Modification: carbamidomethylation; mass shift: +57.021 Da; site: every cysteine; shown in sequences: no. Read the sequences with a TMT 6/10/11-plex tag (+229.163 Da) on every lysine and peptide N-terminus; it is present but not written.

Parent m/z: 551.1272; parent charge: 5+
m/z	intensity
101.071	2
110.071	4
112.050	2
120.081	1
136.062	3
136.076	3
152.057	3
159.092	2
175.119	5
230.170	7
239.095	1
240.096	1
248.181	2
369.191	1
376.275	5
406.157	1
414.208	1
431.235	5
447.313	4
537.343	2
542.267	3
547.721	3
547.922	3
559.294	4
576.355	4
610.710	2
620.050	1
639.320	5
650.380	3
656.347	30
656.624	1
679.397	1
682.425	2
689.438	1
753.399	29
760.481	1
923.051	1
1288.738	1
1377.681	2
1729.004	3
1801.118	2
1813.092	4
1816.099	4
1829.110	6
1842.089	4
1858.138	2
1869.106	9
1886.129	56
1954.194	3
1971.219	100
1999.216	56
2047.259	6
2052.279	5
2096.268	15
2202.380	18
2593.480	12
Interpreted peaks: 101.071 = imm(Q), 175.119 = y1, 230.170 = intact tag, 414.208 = y3-NH3, 431.235 = y3, 542.267 = y4-NH3, 547.721 = p-NH3^5+, 547.922 = p-NH3^5+ 13C, 559.294 = y4, 639.320 = y5-NH3, 656.347 = y5, 753.399 = y6, 1801.118 = a9, 1829.110 = b9, 1858.138 = a10, 1869.106 = b10-NH3, 1886.129 = b10, 1971.219 = a11, 1999.216 = b11, 2096.268 = b12
Peptide matches: {"IKERVEEKEGIPPQQQR": 0.90}
Molecular formula: C112[13C]12H210N31[15N]3O35
Error: -0.6 ppm
Intensity explained: 75%
Bonds covered: 7 of 16
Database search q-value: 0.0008
Source protein: Ubiquitin-like protein NEDD8 (NEDD8, Q15843)
Taxon: Homo sapiens
Measured neutral mass: 2750.600 Da

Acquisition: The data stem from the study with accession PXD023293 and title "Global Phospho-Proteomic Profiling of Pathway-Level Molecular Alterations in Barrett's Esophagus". The analysed material came from Homo sapiens. Sample conditions: material: esophageal biopsy; multiplexed: Barrett's esophagus, paired adjacent normal and non-Barrett's control biopsies. The peptides result from digestion with trypsin. Tandem mass spectra were obtained on Q Exactive HF-X. Fragments with a clear isotope pattern were recalculated as singly charged ions.